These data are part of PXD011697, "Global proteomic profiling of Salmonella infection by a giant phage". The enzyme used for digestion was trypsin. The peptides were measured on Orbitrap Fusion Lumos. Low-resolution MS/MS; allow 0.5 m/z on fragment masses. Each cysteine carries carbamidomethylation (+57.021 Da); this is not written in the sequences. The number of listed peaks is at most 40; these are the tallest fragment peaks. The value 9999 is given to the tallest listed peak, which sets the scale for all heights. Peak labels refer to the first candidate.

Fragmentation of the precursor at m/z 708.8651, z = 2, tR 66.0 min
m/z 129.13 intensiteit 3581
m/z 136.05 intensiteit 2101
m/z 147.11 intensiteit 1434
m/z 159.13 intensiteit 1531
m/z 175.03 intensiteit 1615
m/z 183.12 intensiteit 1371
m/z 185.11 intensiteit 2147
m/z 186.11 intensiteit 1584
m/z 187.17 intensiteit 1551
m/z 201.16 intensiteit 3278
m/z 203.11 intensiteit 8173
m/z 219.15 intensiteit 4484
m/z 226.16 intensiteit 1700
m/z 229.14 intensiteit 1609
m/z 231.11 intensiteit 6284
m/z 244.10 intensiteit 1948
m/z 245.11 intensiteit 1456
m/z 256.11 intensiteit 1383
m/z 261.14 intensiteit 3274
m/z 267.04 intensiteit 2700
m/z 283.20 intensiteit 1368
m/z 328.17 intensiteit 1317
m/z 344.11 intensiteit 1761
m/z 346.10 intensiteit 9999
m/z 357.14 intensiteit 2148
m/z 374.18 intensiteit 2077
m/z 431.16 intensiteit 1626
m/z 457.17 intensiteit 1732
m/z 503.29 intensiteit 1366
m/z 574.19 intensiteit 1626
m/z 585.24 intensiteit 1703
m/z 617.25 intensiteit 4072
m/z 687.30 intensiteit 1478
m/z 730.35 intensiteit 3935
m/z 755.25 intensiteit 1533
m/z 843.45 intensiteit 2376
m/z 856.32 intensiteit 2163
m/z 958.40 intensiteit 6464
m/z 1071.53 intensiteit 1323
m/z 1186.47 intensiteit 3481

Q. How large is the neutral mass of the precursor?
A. Take the m/z, subtract 1.00728, multiply what remains by 2, and you get 1415.716 Da.

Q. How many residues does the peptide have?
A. The peptide has 12 residues.

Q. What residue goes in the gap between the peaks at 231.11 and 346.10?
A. The spacing of 114.99 matches aspartate (D), whose residue mass is 115.03.

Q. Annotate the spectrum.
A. 147.11 (y(1)), 261.14 (y(2)), 374.18 (y(3)), 503.29 (y(4)), 617.25 (y(5)), 730.35 (y(6)), 843.45 (y(7)), 958.40 (y(8)), 1071.53 (y(9)), 1186.47 (y(10)), 231.11 (b(2)), 346.10 (b(3)), 574.19 (b(5)), 687.30 (b(6)), 129.13 (y(1)-H2O), 244.10 (y(2)-NH3), 357.14 (y(3)-NH3), 328.17 (b(3)-H2O), 203.11 (a(2)), 431.16 (a(4))

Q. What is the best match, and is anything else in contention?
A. TEDIDLINEINK [almost certain, 99%]

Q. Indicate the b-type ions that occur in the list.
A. b2, b3, b5 and b6.

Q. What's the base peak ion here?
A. Ion: b(3). m/z: 346.10. Corresponds to the first 3 residues (TED), charge 1+.

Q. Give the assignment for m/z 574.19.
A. m/z 574.19 represents b(5), namely the first 5 residues (TEDID), charge 1+.

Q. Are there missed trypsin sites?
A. It has none.